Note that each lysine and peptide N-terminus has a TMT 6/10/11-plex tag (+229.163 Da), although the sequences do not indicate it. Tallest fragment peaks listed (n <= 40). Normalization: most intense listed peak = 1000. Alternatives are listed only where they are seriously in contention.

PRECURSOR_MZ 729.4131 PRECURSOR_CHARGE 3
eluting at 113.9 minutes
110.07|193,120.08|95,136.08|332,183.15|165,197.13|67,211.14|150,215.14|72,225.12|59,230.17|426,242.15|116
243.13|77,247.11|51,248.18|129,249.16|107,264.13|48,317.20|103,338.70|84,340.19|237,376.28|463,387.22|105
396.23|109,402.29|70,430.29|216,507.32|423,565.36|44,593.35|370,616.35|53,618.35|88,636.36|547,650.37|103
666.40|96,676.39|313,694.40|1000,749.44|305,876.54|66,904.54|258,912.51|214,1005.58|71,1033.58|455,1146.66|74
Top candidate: SIYTPLELQYIEMK 99%
Formula: C96[13C]8H166N18[15N]2O28S
Precursor mass error: +2.9 ppm
Explained intensity: 86%
Bonds covered: 12 of 13
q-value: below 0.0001
Source protein: DNA mismatch repair protein Msh3 (MSH3, P20585)
Location: 227-240
Organism: Homo sapiens
Order taken from the database: P5-L6
Matched peaks: 136.08 -> immonium Y, 183.15 -> internal-PL-CO, 211.14 -> internal-PL, 215.14 -> internal-LE-CO, 225.12 -> internal-LE-H2O, 230.17 -> whole tag, 242.15 -> internal-LQ, 243.13 -> internal-LE, 317.20 -> b1+, 340.19 -> internal-PLE, 376.28 -> y1+, 402.29 -> a2+, 430.29 -> b2+, 507.32 -> y2+, 565.36 -> a3+, 593.35 -> b3+, 618.35 -> y3-H2O+, 636.36 -> y3+, 666.40 -> a4+, 676.39 -> b4-H2O+, 694.40 -> b4+, 749.44 -> y4+, 876.54 -> a6+, 904.54 -> b6+, 912.51 -> y5+, 1005.58 -> a7+, 1033.58 -> b7+, 1146.66 -> b8+

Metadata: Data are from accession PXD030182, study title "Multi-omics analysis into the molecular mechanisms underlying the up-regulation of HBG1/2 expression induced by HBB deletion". The sample is from Homo sapiens. The sample: strain: HUDEP2; material: cells; mixed conditions: wild type and HBB knockout. The proteins had been digested by trypsin. The spectra come from LTQ Orbitrap, and fragmentation was by HCD.